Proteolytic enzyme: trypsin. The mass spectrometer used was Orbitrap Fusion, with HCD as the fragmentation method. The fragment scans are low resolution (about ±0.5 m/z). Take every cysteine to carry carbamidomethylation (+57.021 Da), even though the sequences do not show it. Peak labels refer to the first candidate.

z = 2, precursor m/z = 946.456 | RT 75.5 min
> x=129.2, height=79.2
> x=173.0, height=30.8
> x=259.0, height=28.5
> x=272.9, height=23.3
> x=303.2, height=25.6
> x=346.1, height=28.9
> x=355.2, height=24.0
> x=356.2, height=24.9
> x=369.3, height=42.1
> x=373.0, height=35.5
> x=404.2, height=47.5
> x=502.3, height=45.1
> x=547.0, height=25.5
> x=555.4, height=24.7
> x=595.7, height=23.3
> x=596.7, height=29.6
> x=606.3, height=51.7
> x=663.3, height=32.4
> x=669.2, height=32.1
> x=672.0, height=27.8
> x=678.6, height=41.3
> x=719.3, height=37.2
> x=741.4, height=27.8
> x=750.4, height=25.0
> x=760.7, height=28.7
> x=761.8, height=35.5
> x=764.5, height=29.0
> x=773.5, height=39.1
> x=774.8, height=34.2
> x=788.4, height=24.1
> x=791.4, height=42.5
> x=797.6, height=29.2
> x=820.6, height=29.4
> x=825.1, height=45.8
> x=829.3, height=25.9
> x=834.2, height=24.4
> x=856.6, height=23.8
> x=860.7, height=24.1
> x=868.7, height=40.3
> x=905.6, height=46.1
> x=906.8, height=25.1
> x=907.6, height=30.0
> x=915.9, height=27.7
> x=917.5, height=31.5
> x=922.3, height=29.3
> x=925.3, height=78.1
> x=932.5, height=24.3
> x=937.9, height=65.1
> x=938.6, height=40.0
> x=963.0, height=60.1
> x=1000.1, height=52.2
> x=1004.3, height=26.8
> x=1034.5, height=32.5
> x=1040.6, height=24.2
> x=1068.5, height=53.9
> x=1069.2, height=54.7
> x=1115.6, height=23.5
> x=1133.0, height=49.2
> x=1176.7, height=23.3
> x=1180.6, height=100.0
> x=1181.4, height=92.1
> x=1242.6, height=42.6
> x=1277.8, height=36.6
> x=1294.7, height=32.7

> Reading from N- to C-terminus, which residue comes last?
R = arginine.

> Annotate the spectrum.
y3 404.2; y5 606.3; y6 719.3; y7 905.6; y8 1034.5; y10 1277.8; y12 2+ 760.7; y13 2+ 825.1; y14 2+ 868.7; b3 373.0; b4 502.3; y2-NH3 259.0; b3-H2O 355.2; a1 129.2

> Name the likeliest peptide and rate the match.
[Carbamyl]-ISEEINEEWISDKTR
How sure: high, 85%

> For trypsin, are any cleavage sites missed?
Cleavage was missed after K13, for a total of 1.

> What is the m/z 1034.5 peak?
The signal at m/z 1034.5 is annotated y8: the last 8 residues (EWISDKTR), charge 1+.